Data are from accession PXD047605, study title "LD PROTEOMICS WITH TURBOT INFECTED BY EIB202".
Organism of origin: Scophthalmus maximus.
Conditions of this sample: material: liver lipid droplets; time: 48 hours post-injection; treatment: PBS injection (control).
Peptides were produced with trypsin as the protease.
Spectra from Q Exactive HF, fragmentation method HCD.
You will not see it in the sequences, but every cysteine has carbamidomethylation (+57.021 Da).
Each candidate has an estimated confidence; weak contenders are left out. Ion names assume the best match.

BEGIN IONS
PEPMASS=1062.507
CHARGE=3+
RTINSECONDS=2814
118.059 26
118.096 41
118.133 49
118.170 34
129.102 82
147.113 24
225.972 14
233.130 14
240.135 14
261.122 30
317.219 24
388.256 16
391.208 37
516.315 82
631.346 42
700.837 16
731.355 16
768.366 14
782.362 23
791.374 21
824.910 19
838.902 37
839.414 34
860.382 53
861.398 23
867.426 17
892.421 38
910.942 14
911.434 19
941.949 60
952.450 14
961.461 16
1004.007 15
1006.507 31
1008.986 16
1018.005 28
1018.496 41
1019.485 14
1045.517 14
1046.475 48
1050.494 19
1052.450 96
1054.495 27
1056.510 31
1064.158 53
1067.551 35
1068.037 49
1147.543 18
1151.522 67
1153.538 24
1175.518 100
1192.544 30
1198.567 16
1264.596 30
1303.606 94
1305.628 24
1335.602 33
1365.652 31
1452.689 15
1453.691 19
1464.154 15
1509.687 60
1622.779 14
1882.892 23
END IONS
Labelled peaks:
147.113  y1
317.219  y3
388.256  y4
516.315  y6
631.346  y7
791.374  y8
892.421  y9
1052.450  y10
1151.522  y11
1264.596  y12
1365.652  y13
1452.689  y14
1509.687  y15
1622.779  y16
1882.892  y18
941.949  y18++
391.208  b3
731.355  b6
860.382  b7
1046.475  b8
1175.518  b9
1303.606  b10
700.837  b11++
782.362  b12++
838.902  b13++
867.426  b14++
910.942  b15++
961.461  b16++
1018.005  b17++
1067.551  b18++
1147.543  b19++
1335.602  b22++
129.102  y1-H2O
952.450  b16-H2O++
1008.986  b17-H2O++
1056.510  precursor-H2O+++
233.130  int(PY-CO)
261.122  int(PY)
1453.691  y14 iso1
Candidate: SFRPNEEWEKPYLGSTLVCTCN[Deamidated]GAAGIK, high
Modifications: deamidation on N22
Formula: C139H213N37O45S2
Theoretical neutral mass: 3184.4958 Da
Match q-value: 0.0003